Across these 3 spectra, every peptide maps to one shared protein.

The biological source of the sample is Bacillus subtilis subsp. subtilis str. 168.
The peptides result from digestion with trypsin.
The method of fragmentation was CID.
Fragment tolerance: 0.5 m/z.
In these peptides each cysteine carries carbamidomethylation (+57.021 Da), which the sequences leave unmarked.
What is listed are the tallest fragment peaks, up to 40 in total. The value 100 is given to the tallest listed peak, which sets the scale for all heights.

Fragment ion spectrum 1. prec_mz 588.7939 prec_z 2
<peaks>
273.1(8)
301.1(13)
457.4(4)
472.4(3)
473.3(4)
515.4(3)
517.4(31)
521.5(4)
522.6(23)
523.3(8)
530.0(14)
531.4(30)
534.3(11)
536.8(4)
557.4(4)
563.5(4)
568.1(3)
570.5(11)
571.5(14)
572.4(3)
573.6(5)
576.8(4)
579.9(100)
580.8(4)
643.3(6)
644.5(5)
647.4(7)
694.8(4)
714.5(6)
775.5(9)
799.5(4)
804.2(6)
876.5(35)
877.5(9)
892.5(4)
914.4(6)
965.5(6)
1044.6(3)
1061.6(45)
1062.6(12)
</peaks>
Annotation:
mz,ion
301.1,b2
531.4,b8^2
534.3,y4
579.9,p-18^2
643.3,b5
647.4,y5
775.5,y6
799.5,b6
876.5,y7
877.5,y7 13C
914.4,b7
1061.6,b8
1062.6,y8
Call: NWTQIRDFP [confident]

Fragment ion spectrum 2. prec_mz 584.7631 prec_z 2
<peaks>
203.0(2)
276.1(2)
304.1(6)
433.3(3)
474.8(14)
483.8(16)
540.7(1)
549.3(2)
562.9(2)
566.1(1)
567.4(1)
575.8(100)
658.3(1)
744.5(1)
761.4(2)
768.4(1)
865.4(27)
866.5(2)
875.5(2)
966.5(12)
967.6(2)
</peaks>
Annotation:
mz,ion
203.0,b2
304.1,b3
433.3,y7^2
474.8,y8-18^2
483.8,y8^2
575.8,p-18^2
865.4,y7
866.5,y7 13C
966.5,y8
967.6,y8 13C
Call: AMTPFTEDEK [confident]

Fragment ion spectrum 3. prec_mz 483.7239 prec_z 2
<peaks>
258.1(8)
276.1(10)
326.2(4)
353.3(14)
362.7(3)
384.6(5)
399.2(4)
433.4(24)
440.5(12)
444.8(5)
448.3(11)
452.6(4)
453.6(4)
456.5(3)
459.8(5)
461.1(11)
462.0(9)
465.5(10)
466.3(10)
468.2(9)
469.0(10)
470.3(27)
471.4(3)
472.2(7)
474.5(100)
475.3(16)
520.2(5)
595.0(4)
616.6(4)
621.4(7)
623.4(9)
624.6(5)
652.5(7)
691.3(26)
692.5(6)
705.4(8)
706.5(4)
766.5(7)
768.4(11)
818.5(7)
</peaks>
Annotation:
mz,ion
258.1,y2-18
276.1,y2
433.4,y7^2
474.5,p-18^2
520.2,y4
621.4,y5
691.3,b6
692.5,b6 13C
768.4,y6
Call: TPFTEDEK [confident]

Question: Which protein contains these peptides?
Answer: Lactate utilization protein B (lutB, O07021).

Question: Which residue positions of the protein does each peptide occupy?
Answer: AMTPFTEDEK (428-437), TPFTEDEK (430-437), NWTQIRDFP (447-455).

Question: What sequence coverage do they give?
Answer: 19/479 residues (4%).